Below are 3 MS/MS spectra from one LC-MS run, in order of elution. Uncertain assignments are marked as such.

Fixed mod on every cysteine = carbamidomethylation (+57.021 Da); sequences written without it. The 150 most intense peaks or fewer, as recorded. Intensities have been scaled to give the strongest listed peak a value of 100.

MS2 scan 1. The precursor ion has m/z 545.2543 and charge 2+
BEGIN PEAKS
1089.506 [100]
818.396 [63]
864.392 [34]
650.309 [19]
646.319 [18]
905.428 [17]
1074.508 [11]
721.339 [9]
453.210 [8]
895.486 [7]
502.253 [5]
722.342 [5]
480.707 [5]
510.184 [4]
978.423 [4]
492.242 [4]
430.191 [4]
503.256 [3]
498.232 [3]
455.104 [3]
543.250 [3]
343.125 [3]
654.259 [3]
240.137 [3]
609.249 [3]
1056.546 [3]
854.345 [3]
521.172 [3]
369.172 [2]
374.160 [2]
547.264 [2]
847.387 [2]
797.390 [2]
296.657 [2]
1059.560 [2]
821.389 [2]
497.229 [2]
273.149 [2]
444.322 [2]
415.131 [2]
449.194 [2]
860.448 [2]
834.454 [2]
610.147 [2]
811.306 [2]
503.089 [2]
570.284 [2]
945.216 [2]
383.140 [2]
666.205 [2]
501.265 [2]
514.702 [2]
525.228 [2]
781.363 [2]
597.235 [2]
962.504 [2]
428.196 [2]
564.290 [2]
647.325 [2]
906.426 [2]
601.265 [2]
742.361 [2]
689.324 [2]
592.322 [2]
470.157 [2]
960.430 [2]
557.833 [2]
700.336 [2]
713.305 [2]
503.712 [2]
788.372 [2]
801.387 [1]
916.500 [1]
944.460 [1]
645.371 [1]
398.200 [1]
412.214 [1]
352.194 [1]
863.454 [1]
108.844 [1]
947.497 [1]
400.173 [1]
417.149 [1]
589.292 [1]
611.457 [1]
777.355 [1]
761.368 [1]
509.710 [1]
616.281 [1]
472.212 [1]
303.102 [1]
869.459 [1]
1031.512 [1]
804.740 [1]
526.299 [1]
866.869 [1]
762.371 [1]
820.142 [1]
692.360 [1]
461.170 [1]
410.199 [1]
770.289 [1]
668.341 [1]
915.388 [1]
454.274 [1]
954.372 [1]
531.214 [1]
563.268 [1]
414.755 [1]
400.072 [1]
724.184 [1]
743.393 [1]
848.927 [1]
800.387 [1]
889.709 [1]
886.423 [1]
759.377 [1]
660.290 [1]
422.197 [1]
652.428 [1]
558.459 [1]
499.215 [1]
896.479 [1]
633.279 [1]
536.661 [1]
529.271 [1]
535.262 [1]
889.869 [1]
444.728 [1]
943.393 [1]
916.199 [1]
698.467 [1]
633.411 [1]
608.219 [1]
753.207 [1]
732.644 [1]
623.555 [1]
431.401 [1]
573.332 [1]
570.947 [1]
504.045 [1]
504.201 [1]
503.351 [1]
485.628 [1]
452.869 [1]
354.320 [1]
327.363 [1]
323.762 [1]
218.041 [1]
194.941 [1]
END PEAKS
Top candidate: SPSPASATSER
Reliability: 70%
Annotated peaks:
492.242 → y4
563.268 → y5
650.309 → y6
721.339 → y7
818.396 → y8
905.428 → y9
453.210 → y9++
369.172 → b4
915.388 → b10
374.160 → y3-NH3
633.279 → y6-NH3
800.387 → y8-H2O
801.387 → y8-NH3
422.197 → b5-H2O
1089.506 → p
722.342 → y7 isotope
906.426 → y9 isotope

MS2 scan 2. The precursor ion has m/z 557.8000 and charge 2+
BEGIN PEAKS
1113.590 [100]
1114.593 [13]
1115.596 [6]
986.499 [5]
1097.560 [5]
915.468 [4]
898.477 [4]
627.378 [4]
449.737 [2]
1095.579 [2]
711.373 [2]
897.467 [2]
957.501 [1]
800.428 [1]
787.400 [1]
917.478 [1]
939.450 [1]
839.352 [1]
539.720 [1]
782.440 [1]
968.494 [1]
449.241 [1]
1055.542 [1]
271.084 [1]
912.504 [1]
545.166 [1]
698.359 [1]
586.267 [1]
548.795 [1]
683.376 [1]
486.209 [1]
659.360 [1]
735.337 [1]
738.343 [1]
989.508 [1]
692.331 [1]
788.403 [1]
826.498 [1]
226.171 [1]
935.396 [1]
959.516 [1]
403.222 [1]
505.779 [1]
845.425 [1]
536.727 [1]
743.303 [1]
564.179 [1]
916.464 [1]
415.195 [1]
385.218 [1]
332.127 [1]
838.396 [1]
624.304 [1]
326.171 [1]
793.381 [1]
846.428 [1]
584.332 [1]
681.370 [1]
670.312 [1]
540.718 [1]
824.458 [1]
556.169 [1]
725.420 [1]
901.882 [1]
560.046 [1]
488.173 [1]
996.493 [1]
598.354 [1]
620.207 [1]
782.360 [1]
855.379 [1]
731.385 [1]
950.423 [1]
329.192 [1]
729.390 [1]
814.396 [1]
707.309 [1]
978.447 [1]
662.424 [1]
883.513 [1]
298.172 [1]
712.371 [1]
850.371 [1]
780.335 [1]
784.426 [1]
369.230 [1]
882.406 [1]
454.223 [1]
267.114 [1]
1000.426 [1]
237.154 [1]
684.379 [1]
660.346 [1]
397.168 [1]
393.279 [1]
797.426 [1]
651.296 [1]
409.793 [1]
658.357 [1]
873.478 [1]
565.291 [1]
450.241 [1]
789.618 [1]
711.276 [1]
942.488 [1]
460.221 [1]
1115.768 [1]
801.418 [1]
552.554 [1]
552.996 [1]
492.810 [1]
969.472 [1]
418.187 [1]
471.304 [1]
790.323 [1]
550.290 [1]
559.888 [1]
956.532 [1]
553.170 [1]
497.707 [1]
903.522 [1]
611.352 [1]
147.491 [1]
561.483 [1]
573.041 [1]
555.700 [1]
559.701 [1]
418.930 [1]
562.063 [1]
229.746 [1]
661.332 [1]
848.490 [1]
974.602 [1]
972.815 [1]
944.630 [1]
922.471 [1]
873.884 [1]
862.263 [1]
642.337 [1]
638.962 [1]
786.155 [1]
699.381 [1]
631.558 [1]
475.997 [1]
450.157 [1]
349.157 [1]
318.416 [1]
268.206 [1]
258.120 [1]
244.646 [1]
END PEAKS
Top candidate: KAQCPIIER
Reliability: 90%
Backbone bonds with an ion: 5 of 8
Organism: Periconia digitata
Order taken from the database: P5-I6, I7-R9
Annotated peaks:
627.378 → y5
787.400 → y6
915.468 → y7
986.499 → y8
698.359 → b6
897.467 → y7-H2O
449.241 → y7-H2O++
968.494 → y8-H2O
969.472 → y8-NH3
922.471 → b8-H2O
548.795 → p-H2O++
788.403 → y6 isotope
916.464 → y7 isotope

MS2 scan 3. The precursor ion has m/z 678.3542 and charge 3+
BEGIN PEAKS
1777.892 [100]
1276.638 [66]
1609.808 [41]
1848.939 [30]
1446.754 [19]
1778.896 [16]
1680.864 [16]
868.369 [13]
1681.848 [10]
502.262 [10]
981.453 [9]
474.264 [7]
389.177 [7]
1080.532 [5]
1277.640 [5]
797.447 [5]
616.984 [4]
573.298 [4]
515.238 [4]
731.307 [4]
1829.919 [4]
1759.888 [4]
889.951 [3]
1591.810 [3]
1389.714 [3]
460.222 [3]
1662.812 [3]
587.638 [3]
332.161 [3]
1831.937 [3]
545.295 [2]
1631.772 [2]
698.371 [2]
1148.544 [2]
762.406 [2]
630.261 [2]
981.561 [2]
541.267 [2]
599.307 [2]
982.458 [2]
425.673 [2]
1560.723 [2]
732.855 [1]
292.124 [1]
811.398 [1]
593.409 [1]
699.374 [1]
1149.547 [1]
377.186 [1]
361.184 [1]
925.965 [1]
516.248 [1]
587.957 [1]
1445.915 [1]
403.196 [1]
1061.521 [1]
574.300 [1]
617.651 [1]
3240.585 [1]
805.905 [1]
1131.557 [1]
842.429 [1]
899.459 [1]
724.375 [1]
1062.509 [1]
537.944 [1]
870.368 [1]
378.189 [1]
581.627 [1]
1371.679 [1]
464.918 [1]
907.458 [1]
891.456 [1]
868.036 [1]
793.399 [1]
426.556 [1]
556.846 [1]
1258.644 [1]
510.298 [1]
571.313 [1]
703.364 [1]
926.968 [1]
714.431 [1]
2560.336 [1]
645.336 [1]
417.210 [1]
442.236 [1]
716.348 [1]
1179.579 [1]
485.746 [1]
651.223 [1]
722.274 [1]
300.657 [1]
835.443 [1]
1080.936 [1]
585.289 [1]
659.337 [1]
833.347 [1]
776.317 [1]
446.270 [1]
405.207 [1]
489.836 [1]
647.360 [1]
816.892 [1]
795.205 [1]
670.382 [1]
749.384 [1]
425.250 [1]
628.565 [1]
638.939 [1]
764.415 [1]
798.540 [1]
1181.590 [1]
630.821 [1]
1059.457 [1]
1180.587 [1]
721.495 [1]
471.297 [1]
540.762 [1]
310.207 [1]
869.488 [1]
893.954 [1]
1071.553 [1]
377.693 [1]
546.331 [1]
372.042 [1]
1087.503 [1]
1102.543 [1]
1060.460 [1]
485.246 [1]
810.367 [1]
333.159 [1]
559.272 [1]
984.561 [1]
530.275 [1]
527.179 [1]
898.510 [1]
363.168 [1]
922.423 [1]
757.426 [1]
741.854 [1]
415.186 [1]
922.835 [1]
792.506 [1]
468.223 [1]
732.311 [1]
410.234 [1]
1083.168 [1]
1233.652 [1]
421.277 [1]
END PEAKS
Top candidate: AIAPAYGIPVVLHTDHCAK
Reliability: 99%
Backbone bonds with an ion: 14 of 18
Organism: Periconia digitata
Order taken from the database: A1-I2, H16-K19
Annotated peaks:
515.238 → y4
630.261 → y5
731.307 → y6
868.369 → y7
981.453 → y8
1080.532 → y9
540.762 → y9++
1179.579 → y10
1276.638 → y11
1389.714 → y12
1446.754 → y13
1609.808 → y14
1680.864 → y15
1777.892 → y16
1848.939 → y17
616.984 → y17+++
757.426 → b8
1062.509 → y9-H2O
1258.644 → y11-H2O
1591.810 → y14-H2O
1662.812 → y15-H2O
1759.888 → y16-H2O
1831.937 → y17-NH3
899.459 → b17-H2O++
332.161 → int PAY
389.177 → int PAYG
403.196 → int APAY
502.262 → int PAYGI
732.311 → y6 isotope
982.458 → y8 isotope
1180.587 → y10 isotope
1181.590 → y10 2nd isotope
1277.640 → y11 isotope
1778.896 → y16 isotope

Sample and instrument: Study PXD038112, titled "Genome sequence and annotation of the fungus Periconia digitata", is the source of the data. Sample from Periconia digitata. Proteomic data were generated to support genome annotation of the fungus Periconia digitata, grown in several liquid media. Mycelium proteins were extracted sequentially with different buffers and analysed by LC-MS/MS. Conditions of this sample: strain: Y3 (CNCM I-4278); material: mycelium. The digest was prepared with trypsin. Acquisition was done on timsTOF Pro.